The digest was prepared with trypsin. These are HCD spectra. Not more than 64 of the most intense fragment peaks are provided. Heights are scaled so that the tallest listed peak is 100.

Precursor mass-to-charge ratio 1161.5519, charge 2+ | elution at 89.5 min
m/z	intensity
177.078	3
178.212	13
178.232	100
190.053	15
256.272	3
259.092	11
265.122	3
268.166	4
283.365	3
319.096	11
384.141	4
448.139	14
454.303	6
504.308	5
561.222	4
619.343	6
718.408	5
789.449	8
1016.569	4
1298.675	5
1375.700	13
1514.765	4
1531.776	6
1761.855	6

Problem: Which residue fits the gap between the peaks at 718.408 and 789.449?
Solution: The gap equals 71.041 and corresponds to alanine (A), which has a residue mass of 71.037.

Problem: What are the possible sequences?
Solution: [Acetyl]-M[Oxidation]EEITEGVNNMNLAVDTQKK
ID confidence: 99%

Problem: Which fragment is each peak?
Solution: {"b1": 190.053, "b2": 319.096, "b3-CH4SO": 384.141, "b3": 448.139, "y4": 504.308, "b4": 561.222, "y5": 619.343, "y6": 718.408, "y7": 789.449, "y9": 1016.569, "y12": 1375.700, "y14-NH3": 1514.765, "y14": 1531.776, "y16": 1761.855}

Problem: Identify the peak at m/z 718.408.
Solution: What appears at m/z 718.408 is y6, namely the last 6 residues (VDTQKK), charge 1+.

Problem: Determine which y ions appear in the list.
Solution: y4, y5, y6, y7, y9, y12, y14 and y16.